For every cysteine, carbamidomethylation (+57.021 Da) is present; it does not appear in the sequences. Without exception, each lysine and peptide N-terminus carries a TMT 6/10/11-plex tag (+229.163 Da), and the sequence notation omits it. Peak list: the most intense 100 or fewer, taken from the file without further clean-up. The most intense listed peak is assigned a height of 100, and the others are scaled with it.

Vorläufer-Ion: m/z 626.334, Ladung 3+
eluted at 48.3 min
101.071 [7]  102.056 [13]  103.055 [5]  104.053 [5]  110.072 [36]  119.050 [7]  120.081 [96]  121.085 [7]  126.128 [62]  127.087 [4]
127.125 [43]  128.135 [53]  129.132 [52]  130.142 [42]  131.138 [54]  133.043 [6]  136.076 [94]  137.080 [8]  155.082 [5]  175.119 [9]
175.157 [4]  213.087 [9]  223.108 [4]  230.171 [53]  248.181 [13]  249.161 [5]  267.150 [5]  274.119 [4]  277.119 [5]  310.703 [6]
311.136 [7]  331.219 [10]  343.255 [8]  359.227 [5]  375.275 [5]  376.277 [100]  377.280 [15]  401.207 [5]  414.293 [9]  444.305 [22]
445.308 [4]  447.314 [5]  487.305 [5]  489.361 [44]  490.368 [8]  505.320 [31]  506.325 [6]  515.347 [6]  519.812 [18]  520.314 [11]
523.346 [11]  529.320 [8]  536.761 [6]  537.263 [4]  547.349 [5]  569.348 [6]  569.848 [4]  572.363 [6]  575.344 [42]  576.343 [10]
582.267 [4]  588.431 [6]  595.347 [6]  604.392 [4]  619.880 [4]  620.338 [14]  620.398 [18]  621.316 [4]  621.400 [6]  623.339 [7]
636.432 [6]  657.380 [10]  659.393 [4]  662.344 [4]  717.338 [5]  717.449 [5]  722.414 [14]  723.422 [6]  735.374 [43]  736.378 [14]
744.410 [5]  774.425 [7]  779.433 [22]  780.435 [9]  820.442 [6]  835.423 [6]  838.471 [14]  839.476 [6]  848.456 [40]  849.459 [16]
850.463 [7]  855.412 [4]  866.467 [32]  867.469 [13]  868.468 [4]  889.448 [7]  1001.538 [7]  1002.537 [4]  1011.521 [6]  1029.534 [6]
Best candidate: TLMFGSYLDDEK - very strong
Modifications: only the fixed ones
Molecular formula: C79[13C]8H135N15[15N]2O26S
Calculated mass: 1875.9694 Da
Intensity explained: 71%
Backbone bonds with an ion: 10 of 11
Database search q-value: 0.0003
Protein match: Alpha-1-acid glycoprotein 2 (ORM2, P19652)
Species: Homo sapiens
What each peak is: 376.277 y1, 505.320 y2, 735.374 y4, 848.456 y5, 1011.521 y6, 331.219 b1, 444.305 b2, 575.344 b3, 722.414 b4, 779.433 b5, 866.467 b6, 1029.534 b7, 487.305 y2-H2O, 547.349 a3, 838.471 a6, 1001.538 a7, 102.056 imm(E), 104.053 imm(M), 120.081 imm(F), 136.076 imm(Y), 230.171 intact tag, 126.128 reporter ion, 127.125 reporter ion, 128.135 reporter ion, 129.132 reporter ion, 130.142 reporter ion, 131.138 reporter ion, 121.085 imm(F) isotope, 137.080 imm(Y) isotope, 377.280 y1 isotope, 445.308 b2 isotope, 506.325 y2 isotope, 576.343 b3 isotope, 723.422 b4 isotope, 736.378 y4 isotope, 780.435 b5 isotope, 839.476 a6 isotope, 849.459 y5 isotope, 850.463 y5 2nd isotope, 867.469 b6 isotope, 868.468 b6 2nd isotope, 1002.537 a7 isotope

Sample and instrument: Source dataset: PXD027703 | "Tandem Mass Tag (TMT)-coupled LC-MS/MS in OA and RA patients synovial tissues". Organism: Homo sapiens. Recorded for this sample: run type: fraction series; material: synovial tissue; mixed groups: rheumatoid arthritis pools and osteoarthritis pools; extract: high pH reversed-phase peptide fraction. Digestion of the proteins employed trypsin. The instrument was Q Exactive, and the fragmentation method was HCD.